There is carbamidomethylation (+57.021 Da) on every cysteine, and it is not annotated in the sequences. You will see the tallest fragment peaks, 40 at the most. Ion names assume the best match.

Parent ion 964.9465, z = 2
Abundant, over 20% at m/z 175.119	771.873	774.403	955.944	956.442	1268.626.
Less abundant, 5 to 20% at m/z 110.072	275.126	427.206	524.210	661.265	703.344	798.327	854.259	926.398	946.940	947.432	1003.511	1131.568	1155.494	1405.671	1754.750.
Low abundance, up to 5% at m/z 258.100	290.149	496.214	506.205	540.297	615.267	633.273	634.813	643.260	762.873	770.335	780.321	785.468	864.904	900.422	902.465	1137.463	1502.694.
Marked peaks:
m/z 175.119: y1+ +R
m/z 290.149: y2+ +D
m/z 427.206: y3+ +H
m/z 540.297: y4+ +L
m/z 774.403: y6+ +PH
m/z 902.465: y7+ +Q
m/z 1003.511: y8+ +T
m/z 1131.568: y9+ +Q
m/z 1268.626: y10+ +H
m/z 634.813: y10++
m/z 1405.671: y11+ +H
m/z 703.344: y11++
m/z 771.873: y12++ +H
m/z 864.904: y14++ +AD
m/z 900.422: y15++ +A
m/z 524.210: b5+
m/z 661.265: b6+ +H
m/z 798.327: b7+ +H
m/z 926.398: b8+ +Q
m/z 1155.494: b10+ +TQ
m/z 1502.694: b13+ +PHL
m/z 1754.750: b15+ +HD
m/z 762.873: y12-H2O++
m/z 506.205: b5-H2O+
m/z 643.260: b6-H2O+
m/z 780.321: b7-H2O+
m/z 1137.463: b10-H2O+
m/z 496.214: a5+
m/z 633.273: a6+
m/z 770.335: a7+
m/z 955.944: precursor-H2O++
m/z 956.442: precursor-NH3++
m/z 275.126: int HH
m/z 110.072: H immonium
Ranked matches: {"EAADHHHQTQPHLHDR": "99%"}
Monoisotopic mass: 1927.8786 Da | Precursor error: -0.1 ppm | Organism: Burkholderia thailandensis

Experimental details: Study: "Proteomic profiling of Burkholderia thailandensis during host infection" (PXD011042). Species listed for the study: Homo sapiens and Burkholderia thailandensis. For digestion, trypsin was used. The data come from Q Exactive.